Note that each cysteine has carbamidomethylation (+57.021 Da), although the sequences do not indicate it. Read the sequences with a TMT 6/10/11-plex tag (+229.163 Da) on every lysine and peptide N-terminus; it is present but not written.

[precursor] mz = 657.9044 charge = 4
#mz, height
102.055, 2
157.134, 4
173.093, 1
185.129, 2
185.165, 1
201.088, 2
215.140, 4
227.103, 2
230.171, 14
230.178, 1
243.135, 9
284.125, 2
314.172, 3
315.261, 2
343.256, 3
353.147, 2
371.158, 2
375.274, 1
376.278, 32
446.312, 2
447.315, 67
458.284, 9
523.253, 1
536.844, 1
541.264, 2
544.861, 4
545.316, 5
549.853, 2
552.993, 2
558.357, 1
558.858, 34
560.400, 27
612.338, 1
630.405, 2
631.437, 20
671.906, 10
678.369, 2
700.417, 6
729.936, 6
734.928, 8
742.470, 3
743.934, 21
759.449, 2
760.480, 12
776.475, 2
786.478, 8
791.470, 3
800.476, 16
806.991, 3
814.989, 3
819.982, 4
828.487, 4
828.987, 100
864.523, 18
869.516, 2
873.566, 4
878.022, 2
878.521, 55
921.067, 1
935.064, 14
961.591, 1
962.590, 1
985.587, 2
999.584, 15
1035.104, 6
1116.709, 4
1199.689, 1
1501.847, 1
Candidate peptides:
1. LDSLTKPQ(+0.98)GSLGVLEALAK, strong
Molecular formula: C110[13C]12H209N24[15N]3O35
Matched intensity: 88%
Taxon: Desulfitobacterium hafniense
Observed mass: 2627.588 Da
Order not shown by the fragments: L4-T5, P7-Q8
Marked peaks:
828.987,b12++
447.315,y2
878.521,b13++
558.858,b6++
376.278,y1
560.400,y3
743.934,b10++
631.437,y4
800.476,b11++
999.584,b15++
935.064,b14++
230.171,tag ion
760.480,y5
671.906,b8++
243.135,internal LE
458.284,b2
734.928,b10-H2O++
700.417,b9++
1035.104,b16++
545.316,b3
157.134,internal AL-CO
819.982,b12-H2O++
1116.709,b6
215.140,internal LT
873.566,y6
314.172,internal LEA
791.470,b11-H2O++
742.470,y5-H2O
343.256,b1
759.449,b5
549.853,b6-H2O++
284.125,internal PQ(+0.98)G
102.055,imm(E)
185.129,internal AL
371.158,internal PQ(+0.98)GS
315.261,a1
201.088,internal EA
541.264,internal PQ(+0.98)GSLG
869.516,b13-H2O++
227.103,internal PQ(+0.98)
173.093,internal EA-CO

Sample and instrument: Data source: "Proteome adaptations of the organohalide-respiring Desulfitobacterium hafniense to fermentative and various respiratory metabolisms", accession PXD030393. The sample was sourced from Desulfitobacterium hafniense DCB-2. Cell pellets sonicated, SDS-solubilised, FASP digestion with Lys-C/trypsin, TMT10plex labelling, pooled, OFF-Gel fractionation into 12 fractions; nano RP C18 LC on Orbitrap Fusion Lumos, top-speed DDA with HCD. Experimental condition: strain: DCB-2; material: cells; extract: OFF-Gel peptide fraction; fraction: 02. Proteolysis: trypsin. Acquisition details: instrument Orbitrap Fusion Lumos, fragmentation HCD.